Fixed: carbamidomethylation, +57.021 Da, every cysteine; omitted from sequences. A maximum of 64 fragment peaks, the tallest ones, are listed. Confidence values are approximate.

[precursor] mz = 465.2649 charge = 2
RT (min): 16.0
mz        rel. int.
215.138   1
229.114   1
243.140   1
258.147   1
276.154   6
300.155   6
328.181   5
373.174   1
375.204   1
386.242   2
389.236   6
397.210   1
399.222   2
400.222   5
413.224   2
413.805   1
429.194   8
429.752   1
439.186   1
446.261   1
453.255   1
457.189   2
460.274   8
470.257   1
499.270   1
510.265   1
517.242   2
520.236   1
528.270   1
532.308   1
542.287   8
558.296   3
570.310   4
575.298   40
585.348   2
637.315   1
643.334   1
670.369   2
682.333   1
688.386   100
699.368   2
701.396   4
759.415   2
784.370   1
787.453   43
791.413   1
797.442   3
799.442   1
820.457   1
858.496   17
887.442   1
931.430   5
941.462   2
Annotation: 276.15 = y2, 389.24 = y3, 460.27 = y4, 575.30 = y5, 688.39 = y6, 787.45 = y7, 858.50 = y8, 429.75 = y8(2+), 470.26 = b5, 258.15 = y2-18, 670.37 = y6-18, 300.16 = internal LDA, 399.22 = internal AVLD, 429.19 = internal DALE
Suggested sequence: AAVLDALEK, high
Error: -8.3 ppm
Backbone bonds with an ion: 7 of 8
Measured neutral mass: 928.515 Da

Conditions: Digested with trypsin. The spectra were recorded on timsTOF Pro.